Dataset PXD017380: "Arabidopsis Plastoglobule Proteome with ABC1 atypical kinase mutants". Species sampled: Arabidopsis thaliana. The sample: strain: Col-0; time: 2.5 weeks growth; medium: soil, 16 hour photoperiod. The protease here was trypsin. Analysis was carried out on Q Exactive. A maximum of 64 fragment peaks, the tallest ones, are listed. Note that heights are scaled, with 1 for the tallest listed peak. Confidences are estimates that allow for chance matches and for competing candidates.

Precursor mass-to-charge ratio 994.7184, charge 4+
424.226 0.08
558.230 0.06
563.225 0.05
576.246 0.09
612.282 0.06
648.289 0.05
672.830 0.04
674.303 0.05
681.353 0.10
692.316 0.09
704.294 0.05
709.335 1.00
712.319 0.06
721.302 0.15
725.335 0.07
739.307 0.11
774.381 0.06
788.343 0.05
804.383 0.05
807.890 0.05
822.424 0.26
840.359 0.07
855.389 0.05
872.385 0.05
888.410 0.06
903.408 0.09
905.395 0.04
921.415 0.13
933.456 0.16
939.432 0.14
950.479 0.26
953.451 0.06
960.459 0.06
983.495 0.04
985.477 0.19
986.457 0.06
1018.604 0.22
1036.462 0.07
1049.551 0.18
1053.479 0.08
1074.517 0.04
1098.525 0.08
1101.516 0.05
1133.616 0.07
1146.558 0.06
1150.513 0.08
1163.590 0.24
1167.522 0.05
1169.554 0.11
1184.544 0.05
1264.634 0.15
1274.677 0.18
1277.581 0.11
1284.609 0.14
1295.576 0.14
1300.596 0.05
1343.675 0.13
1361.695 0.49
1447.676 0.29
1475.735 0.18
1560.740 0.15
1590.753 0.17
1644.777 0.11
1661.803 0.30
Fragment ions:
- 709.335: y6
- 1361.695: y12
- 1661.803: y15
- 822.424: y7
- 950.479: y8
- 1163.590: y10
- 1049.551: y9
- 1475.735: y13
- 1590.753: y14
- 933.456: y8-NH3
- 1264.634: y11
- 721.302: b7-H2O
- 939.432: b9
- 1295.576: b12
- 921.415: b9-H2O
- 1343.675: y12-H2O
- 739.307: b7
- 1277.581: b12-H2O
- 1644.777: y15-NH3
- 681.353: y12++
- 692.316: y6-NH3
- 576.246: b6
- 424.226: y3
- 1053.479: b10
- 840.359: b8
- 1146.558: y10-NH3
- 612.282: y5
- 558.230: b6-H2O
- 1167.522: b11
- 672.830: y12-NH3++
Top hit: MGGTTQYTVNNQM(ox)VNATLM(ox)NIADNPTNVQLPGMYNK (very strong)
Elemental formula: C166H267N47O58S4 | Cleavages seen: 19 of 35 | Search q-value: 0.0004 | Neutral mass: 3974.844 Da | Order taken from the database: M1-Q6, M13-I21, G32-M33, Y34-K36